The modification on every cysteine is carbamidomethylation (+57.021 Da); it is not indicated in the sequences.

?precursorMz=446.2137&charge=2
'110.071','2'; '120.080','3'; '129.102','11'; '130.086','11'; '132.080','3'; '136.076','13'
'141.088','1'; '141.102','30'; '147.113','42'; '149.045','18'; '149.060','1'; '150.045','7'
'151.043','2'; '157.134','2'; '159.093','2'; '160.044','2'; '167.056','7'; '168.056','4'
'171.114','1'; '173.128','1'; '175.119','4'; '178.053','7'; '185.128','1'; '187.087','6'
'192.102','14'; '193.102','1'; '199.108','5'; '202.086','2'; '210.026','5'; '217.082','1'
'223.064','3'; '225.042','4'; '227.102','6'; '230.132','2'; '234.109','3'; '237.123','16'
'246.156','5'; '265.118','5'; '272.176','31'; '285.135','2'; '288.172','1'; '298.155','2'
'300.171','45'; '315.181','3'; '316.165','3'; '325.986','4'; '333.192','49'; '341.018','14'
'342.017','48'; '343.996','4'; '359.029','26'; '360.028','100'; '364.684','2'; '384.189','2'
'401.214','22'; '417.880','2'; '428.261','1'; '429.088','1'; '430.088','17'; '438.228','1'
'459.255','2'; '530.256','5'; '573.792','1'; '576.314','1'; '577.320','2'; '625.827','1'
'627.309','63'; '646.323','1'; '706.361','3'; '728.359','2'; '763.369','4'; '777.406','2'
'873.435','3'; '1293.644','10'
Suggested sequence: YTPEPER (prob. 98%)
PTMs: none
Molecular formula: C39H58N10O14
Precursor error: -0.6 ppm
Matched intensity: 18%
Protein match: ATP-dependent RNA helicase DHX15 (DHX15, O43143)
Residues: 323-329
Species: Homo sapiens
Measured neutral mass: 890.413 Da
Termini: one end was not made by the enzyme
Residues the ladder does not order: P5-E6
Labelled peaks:
ion	m/z
y1 +R	175.119
y3 +PE	401.214
y4 +E	530.256
y5 +P	627.309
y6 +T	728.359
y6^2+	364.684
b2 +YT	265.118
y3-NH3	384.189
a2	237.123
Imm-Y	136.076

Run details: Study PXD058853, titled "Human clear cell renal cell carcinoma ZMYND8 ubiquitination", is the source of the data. The analysed material came from Homo sapiens. The study asks how the ubiquitin ligase adaptor SPOP modifies ZMYND8 in clear cell renal cell carcinoma and drives mTOR inhibitor resistance. For this dataset, tagged ZMYND8 was co-expressed with ubiquitin and SPOP in 293T cells and immunopurified (anti-HA or anti-Flag) to map ubiquitination sites. Conditions of this sample: strain: HEK293T; material: cell lysate immunoprecipitate; genotype: overexpression of tagged ZMYND8, ubiquitin and SPOP. The digesting enzyme was trypsin. Acquisition was done on LTQ Orbitrap Elite. Fragment m/z values are singly charged equivalents where a charge could be assigned, and as recorded otherwise.